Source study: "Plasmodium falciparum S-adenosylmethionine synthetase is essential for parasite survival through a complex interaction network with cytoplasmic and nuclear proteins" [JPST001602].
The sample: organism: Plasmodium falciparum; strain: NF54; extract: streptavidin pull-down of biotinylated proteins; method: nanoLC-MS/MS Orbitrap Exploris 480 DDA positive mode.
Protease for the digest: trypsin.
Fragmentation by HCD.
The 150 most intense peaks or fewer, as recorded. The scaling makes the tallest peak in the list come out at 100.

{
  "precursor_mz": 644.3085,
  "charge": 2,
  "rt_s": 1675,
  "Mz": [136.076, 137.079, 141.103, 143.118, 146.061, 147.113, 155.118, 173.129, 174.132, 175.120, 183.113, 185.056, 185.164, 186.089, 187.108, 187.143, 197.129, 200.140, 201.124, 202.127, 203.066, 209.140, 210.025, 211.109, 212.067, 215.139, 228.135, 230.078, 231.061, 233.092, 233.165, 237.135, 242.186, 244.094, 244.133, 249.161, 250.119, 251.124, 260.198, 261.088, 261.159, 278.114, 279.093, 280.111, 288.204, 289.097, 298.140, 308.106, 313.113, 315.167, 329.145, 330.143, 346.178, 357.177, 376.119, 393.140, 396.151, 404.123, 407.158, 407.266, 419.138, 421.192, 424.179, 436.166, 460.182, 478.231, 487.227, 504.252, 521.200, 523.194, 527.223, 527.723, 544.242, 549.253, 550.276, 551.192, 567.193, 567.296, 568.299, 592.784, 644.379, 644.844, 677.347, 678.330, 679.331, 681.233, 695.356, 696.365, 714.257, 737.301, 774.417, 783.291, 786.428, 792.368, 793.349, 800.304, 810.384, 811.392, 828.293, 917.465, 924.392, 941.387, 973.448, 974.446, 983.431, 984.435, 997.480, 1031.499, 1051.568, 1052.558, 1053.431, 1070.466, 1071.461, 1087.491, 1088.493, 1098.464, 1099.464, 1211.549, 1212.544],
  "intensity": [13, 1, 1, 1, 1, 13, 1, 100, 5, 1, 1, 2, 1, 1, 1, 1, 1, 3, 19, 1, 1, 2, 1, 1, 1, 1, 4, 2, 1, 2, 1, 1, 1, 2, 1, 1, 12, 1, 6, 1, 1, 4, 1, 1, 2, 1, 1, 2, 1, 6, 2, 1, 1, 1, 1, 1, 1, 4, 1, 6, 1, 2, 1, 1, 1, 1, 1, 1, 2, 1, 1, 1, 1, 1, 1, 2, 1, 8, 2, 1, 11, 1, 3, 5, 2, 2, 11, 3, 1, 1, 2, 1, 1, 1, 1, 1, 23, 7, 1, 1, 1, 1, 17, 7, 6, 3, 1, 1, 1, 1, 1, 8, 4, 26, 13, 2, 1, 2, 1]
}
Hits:
1. SLNYDQC[Carbamidomethyl]FLK (99%)
Mods: carbamidomethylation on C7 | Chemical formula: C57H86N14O18S | Calculated mass: 1286.5965 Da | Precursor mass error: +4.6 ppm | Bonds covered: 8 of 9 | Observed mass: 1286.602 Da | Order not shown by the fragments: S1-L2
Annotated peaks: 136.076 -> Imm-Y, 137.079 -> Imm-Y 13C, 147.113 -> y1, 173.129 -> a2, 174.132 -> a2 13C, 183.113 -> b2-H2O, 200.140 -> int. LN-CO, 201.124 -> b2, 202.127 -> b2 13C, 228.135 -> int. LN, 233.165 -> int. FL-CO, 242.186 -> y2-H2O, 244.094 -> int. DQ, 250.119 -> int. NY-CO, 251.124 -> int. NY-CO 13C, 260.198 -> y2, 261.159 -> int. FL, 278.114 -> int. NY, 280.111 -> int. C[Carbamidomethyl]F-CO, 289.097 -> int. QC[Carbamidomethyl], 298.140 -> b3-NH3, 308.106 -> int. C[Carbamidomethyl]F, 315.167 -> b3, 393.140 -> int. NYD, 404.123 -> int. DQC[Carbamidomethyl], 407.158 -> int. YDQ, 407.266 -> y3, 421.192 -> int. C[Carbamidomethyl]FL, 436.166 -> int. QC[Carbamidomethyl]F, 478.231 -> b4, 487.227 -> y7^2, 521.200 -> int. NYDQ, 549.253 -> int. QC[Carbamidomethyl]FL, 550.276 -> y4-NH3, 551.192 -> int. DQC[Carbamidomethyl]F, 567.296 -> y4, 568.299 -> y4 13C, 678.330 -> y5-NH3, 679.331 -> y5-NH3 13C, 695.356 -> y5, 696.365 -> y5 13C, 792.368 -> y6-H2O, 810.384 -> y6, 811.392 -> y6 13C, 973.448 -> y7, 974.446 -> y7 13C, 1070.466 -> y8-NH3, 1071.461 -> y8-NH3 13C, 1087.491 -> y8, 1088.493 -> y8 13C